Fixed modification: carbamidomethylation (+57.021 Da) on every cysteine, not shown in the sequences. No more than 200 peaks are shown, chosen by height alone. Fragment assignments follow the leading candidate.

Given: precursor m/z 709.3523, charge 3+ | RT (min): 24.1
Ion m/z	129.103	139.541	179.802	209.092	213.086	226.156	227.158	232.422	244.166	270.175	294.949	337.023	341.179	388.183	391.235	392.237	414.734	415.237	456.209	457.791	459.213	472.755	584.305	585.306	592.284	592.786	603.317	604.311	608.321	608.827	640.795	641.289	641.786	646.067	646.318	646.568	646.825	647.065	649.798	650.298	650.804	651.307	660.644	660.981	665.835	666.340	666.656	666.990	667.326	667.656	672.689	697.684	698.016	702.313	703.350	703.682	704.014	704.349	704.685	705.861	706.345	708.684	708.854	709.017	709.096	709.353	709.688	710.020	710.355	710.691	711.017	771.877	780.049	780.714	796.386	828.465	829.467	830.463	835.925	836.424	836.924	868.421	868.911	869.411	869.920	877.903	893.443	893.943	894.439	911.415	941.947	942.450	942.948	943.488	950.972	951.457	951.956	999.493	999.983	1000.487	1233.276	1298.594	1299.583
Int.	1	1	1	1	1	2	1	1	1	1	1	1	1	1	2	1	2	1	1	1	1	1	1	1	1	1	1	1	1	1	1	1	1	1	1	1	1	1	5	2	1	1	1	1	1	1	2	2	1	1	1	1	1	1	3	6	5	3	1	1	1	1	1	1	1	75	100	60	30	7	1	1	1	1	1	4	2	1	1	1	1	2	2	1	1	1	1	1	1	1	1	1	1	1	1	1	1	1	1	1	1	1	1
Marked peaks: 244.166 -> y2 +PK, 391.235 -> y3 +F, 603.317 -> y5 +PD, 828.465 -> y7 +PK, 414.734 -> y7 2+, 943.488 -> y8 +D, 608.321 -> y11 2+ +SGK, 665.835 -> y12 2+ +D, 771.877 -> y14 2+ +PD, 835.925 -> y15 2+ +K, 893.443 -> y16 2+ +D, 666.656 -> y18 3+ +PD, 226.156 -> b2 +KP, 341.179 -> b3 +D, 456.209 -> b4 +D, 584.305 -> b5 +K, 796.386 -> b7 +PD, 911.415 -> b8 +D, 592.284 -> b11 2+ +SGK, 1298.594 -> b12 +D, 649.798 -> b12 2+, 868.421 -> b16 2+, 941.947 -> b17 2+ +F, 129.103 -> y1-H2O, 585.306 -> y5-H2O, 942.450 -> y17-NH3 2+, 640.795 -> b12-H2O 2+, 703.350 -> precursor-H2O 3+, 703.682 -> precursor-NH3 3+, 709.353 -> precursor 3+, 213.086 -> int. PD, 388.183 -> int. DSGK, 227.158 -> b2 iso1, 392.237 -> y3 iso1, 415.237 -> y7 2+ iso1, 592.786 -> b11 2+ iso1, 608.827 -> y11 2+ iso1, 650.298 -> b12 2+ iso1, 650.804 -> b12 2+ iso2, 651.307 -> b12 2+ iso3, 666.340 -> y12 2+ iso1, 666.990 -> y18 3+ iso1, 667.326 -> y18 3+ iso2, 667.656 -> y18 3+ iso3, 704.014 -> precursor-NH3 3+ iso1, 704.349 -> precursor-NH3 3+ iso2, 704.685 -> precursor-NH3 3+ iso3, 709.688 -> precursor 3+ iso1, 710.020 -> precursor 3+ iso2, 710.355 -> precursor 3+ iso3, 829.467 -> y7 iso1, 830.463 -> y7 iso2, 836.424 -> y15 2+ iso1, 836.924 -> y15 2+ iso2, 893.943 -> y16 2+ iso1, 942.948 -> y17-NH3 2+ iso1
Proposed peptides: {"KPDDKPDDSGKDPKPDFPK": "99%"}
PTMs: none | Molecular formula: C93H144N24O33 | Calculated monoisotopic mass: 2125.0328 Da | Taxon: Homo sapiens | Order not shown by the fragments: P6-D7, S9-K11, P13-K14, P15-D16, P18-K19

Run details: Taxon: Homo sapiens. Fragmented by HCD.